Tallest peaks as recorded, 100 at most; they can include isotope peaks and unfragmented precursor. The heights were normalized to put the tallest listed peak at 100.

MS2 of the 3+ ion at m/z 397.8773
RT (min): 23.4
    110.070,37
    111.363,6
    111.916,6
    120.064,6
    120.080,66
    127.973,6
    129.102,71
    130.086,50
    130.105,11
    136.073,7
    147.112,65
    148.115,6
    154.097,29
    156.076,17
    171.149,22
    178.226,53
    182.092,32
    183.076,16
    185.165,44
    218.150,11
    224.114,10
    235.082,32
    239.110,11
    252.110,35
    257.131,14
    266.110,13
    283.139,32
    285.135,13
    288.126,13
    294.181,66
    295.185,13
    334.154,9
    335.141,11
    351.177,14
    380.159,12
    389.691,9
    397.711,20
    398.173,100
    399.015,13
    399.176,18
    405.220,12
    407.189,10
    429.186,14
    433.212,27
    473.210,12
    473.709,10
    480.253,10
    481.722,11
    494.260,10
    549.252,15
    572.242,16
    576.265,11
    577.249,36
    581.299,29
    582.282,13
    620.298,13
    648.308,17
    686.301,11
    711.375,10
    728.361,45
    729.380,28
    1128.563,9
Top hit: LVNHFSAEFK
Certainty: almost certain, 99%
Runners-up: none
Matched intensity: 40%; Backbone bonds with an ion: 5 of 9; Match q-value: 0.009; Residues the ladder does not order: L1-N3, F5-S6, A7-E8
Peak assignments: 147.112 = y(1), 294.181 = y(2), 494.260 = y(4), 728.361 = y(6), 433.212 = y(7)²⁺, 129.102 = y(1)-H2O, 130.086 = y(1)-NH3, 481.722 = y(8)-NH3²⁺, 185.165 = a(2), 351.177 = int. VNH, 399.176 = int. NHF, 110.070 = imm. H, 120.080 = imm. F, 130.105 = y(1)-H2O isotope, 148.115 = y(1) isotope, 295.185 = y(2) isotope

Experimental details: The specimen is from Pyropia haitanensis. Enzymatic digestion was performed using trypsin. Fragmentation by HCD; spectra measured on Orbitrap Fusion Lumos.